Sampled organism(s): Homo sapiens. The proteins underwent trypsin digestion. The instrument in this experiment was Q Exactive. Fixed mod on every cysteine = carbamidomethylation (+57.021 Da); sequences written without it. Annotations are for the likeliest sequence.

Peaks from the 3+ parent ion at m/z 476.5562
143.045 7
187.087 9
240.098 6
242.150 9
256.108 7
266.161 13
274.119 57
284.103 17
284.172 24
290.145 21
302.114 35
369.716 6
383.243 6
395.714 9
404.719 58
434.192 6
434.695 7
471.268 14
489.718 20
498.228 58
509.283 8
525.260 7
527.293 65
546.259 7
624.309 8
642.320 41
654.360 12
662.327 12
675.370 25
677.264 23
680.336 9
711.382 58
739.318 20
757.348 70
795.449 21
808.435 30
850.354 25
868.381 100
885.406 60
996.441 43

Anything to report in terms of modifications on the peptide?
No reportable modification.

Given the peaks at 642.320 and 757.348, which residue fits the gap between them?
The spacing of 115.028 matches aspartate (D), whose residue mass is 115.027.

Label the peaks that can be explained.
  284.172 y2
  383.243 y3
  527.293 y5
  642.320 y6
  757.348 y7
  885.406 y8
  302.114 b2
  266.161 y2-H2O
  509.283 y5-H2O
  624.309 y6-H2O
  868.381 y8-NH3
  434.695 y8-NH3^2
  996.441 y9-NH3
  498.228 y9-H2O^2
  284.103 b2-H2O
  274.119 a2
  242.150 int(IQ)

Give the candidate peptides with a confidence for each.
DWIQQDDGSVHK - 99%

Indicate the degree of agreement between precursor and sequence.
A theoretical m/z of 476.5565 puts the error at -0.7 ppm.

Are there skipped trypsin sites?
No, none.